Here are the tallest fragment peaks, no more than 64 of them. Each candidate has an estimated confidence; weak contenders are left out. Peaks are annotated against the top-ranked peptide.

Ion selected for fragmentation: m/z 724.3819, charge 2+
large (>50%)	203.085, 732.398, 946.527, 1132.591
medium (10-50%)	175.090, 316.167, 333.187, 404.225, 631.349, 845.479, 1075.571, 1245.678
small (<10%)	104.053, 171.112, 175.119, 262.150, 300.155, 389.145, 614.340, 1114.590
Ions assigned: imm(M) at 104.053, IG internal at 171.112, a2 at 175.090, y1 at 175.119, b2 at 203.085, y2 at 262.150, IGE internal at 300.155, b3 at 316.167, y3 at 333.187, y4 at 404.225, y12-H2O++ at 614.340, y6 at 631.349, y7 at 732.398, y8 at 845.479, y9 at 946.527, y10 at 1075.571, y11-H2O at 1114.590, y11 at 1132.591, y12 at 1245.678
Call: MAIGETLTNLAASR
P(correct): 0.35
Other possibilities: MAIGETITNLAASR [0.30]; MAIGETLTNIAASR [0.30]
Precursor neutral mass: 1446.749 Da

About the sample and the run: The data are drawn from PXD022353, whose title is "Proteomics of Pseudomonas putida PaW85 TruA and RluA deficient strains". In terms of species, the sample is from Pseudomonas putida KT2440. Sample conditions: strain: PaW85 (KT2440 isogenic); material: whole cells; genotype: wild type; medium: M9 glucose + casamino acids; time: mid-log phase. The proteins underwent trypsin digestion. Spectra from LTQ Orbitrap XL.